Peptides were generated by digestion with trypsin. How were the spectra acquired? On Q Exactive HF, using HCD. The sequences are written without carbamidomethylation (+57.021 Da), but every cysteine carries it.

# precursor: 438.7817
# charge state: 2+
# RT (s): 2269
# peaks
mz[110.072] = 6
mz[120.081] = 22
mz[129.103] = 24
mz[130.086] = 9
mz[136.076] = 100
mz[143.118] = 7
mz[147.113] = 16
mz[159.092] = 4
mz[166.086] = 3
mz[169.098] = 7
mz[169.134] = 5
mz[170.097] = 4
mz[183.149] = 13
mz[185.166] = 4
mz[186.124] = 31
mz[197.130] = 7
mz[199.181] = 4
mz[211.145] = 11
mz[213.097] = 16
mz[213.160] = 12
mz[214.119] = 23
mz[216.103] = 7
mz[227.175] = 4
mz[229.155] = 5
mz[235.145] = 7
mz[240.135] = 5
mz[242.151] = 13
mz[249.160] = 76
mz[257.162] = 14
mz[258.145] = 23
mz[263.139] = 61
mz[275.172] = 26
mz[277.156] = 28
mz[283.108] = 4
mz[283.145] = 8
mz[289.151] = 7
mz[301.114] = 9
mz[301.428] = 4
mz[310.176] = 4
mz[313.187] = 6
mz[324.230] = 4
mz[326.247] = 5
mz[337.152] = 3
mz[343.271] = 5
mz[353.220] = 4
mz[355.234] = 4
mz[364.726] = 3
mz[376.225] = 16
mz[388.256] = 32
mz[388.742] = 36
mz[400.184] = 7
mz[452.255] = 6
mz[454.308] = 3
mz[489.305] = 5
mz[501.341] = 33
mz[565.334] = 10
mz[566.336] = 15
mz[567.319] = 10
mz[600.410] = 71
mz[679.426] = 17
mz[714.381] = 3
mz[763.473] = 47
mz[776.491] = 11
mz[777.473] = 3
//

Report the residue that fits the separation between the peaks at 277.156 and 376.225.
They sit 99.069 apart, and that matches valine (V) (residue mass 99.068).

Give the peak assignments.
147.113 is y1; 275.172 is y2; 388.256 is y3; 501.341 is y4; 600.410 is y5; 763.473 is y6; 277.156 is b2; 376.225 is b3; 489.305 is b4; 129.103 is y1-18; 130.086 is y1-17; 257.162 is y2-18; 258.145 is y2-17; 249.160 is a2; 185.166 is internal VL-28; 199.181 is internal LL-28; 213.160 is internal VL; 227.175 is internal LL; 235.145 is internal YV-28; 242.151 is internal LQ; 263.139 is internal YV; 326.247 is internal VLL; 355.234 is internal LLQ; 136.076 is Y immonium

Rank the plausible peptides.
- IYVLLQK	99%